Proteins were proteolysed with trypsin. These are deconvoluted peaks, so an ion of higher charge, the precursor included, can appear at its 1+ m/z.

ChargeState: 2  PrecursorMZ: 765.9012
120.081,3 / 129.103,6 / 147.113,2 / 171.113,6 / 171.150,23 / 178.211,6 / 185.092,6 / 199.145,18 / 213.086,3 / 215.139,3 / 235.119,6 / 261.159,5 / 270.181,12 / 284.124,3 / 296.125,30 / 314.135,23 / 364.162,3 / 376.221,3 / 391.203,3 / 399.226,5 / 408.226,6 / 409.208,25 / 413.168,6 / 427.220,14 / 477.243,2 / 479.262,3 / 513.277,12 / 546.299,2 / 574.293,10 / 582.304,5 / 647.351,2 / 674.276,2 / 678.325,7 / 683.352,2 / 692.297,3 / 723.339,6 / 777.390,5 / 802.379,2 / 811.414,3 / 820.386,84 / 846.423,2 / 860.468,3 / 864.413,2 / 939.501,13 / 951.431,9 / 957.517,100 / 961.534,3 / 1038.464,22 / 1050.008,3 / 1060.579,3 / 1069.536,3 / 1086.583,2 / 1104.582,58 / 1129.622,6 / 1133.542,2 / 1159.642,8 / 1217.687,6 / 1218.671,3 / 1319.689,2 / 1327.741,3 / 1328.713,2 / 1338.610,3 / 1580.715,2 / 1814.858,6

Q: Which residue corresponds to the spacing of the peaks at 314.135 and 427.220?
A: For a gap of 113.085, the match is leucine or isoleucine (L/I), with residue mass 113.084.

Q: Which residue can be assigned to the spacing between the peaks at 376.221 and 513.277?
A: The two peaks differ by 137.056; this matches histidine (H), residue mass 137.059.

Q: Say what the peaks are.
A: [(147.113, "y1+ +K"), (376.221, "y3+ +TQ"), (513.277, "y4+ +H"), (860.468, "y7+ +SFI"), (957.517, "y8+ +P"), (479.262, "y8++"), (1104.582, "y9+ +F"), (1217.687, "y10+ +L"), (213.086, "b2+ +DP"), (314.135, "b3+ +T"), (427.220, "b4+ +L"), (574.293, "b5+ +F"), (129.103, "y1-H2O+"), (939.501, "y8-H2O+"), (1086.583, "y9-H2O+"), (296.125, "b3-H2O+"), (409.208, "b4-H2O+"), (185.092, "a2+"), (399.226, "a4+"), (215.139, "int TL"), (261.159, "int LF"), (582.304, "int PSFIH"), (683.352, "int PSFIHT"), (120.081, "Imm-F")]

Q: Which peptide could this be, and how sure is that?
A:
1. DPTLFPSFIHTQK (confidence 0.99)

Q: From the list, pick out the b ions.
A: b2, b3, b4 and b5.

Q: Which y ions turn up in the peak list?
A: y1, y3, y4, y7, y8, y9 and y10.